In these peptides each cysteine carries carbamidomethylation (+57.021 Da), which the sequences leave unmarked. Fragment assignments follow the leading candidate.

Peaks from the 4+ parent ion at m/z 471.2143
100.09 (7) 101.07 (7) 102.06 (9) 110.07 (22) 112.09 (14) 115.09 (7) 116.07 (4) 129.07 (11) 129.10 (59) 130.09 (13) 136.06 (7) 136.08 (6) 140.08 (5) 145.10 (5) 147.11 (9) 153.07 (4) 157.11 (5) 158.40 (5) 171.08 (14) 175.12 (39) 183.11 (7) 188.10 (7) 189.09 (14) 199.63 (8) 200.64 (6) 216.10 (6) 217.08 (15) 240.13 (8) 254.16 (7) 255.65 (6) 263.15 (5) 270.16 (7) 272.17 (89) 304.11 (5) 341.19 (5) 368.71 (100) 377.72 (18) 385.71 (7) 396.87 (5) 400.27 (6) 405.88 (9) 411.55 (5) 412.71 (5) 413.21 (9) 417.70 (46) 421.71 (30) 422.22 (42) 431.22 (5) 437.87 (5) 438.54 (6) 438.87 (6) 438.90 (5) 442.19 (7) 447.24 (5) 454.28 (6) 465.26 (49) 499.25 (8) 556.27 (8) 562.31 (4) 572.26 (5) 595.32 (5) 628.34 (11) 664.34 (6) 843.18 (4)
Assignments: no ion series assigned
Assignment: unknown

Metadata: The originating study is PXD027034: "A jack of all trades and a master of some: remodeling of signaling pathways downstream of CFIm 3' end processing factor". The sample originates from Homo sapiens. Recorded for this sample: material: cultured cells (cell line). Data were collected on Q Exactive HF.